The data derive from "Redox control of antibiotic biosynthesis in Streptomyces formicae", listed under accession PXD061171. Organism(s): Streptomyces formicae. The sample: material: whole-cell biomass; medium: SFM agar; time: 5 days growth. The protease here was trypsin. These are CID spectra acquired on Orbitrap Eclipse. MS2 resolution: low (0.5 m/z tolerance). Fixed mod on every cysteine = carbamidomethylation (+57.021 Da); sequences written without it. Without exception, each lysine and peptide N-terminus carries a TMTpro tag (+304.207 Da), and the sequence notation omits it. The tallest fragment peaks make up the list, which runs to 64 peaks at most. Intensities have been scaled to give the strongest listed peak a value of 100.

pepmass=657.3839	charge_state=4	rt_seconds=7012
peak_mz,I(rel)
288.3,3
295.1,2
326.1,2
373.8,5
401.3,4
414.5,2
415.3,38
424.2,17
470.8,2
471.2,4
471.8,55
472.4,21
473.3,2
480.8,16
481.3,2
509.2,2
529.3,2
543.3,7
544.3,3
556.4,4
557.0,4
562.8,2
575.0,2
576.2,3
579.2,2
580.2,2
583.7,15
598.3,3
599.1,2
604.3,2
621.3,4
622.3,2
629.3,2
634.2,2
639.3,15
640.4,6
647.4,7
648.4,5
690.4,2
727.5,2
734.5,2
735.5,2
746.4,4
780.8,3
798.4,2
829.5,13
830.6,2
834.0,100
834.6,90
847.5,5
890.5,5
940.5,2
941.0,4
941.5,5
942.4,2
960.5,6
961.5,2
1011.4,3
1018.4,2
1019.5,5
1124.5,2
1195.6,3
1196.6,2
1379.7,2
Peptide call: AEAAVTLPVEPVEFAAALAALLR, 99%
Modifications: only the fixed ones | Calculated monoisotopic mass: 2625.5066 Da | Matched intensity: 46% | Protein: Putative two-component system response regulator (KY5_2137, A0A291Q6N4) | Location: 104-126 | Taxon: Streptomyces formicae | Observed mass: 2625.506 Da | Order taken from the database: A1-A3, P8-L18, L22-R23
Annotation:
m/z 288.3: y2
m/z 401.3: y3
m/z 472.4: y4
m/z 543.3: y5
m/z 834.0: y16^2
m/z 890.5: y17^2
m/z 941.0: y18^2
m/z 576.2: b3
m/z 647.4: b4
m/z 746.4: b5
m/z 847.5: b6
m/z 424.2: b6^2
m/z 960.5: b7
m/z 480.8: b7^2
m/z 639.3: y6-NH3
m/z 629.3: b4-H2O
m/z 829.5: b6-H2O
m/z 473.3: y4+i
m/z 544.3: y5+i
m/z 640.4: y6-NH3+i
m/z 830.6: b6-H2O+i
m/z 961.5: b7+i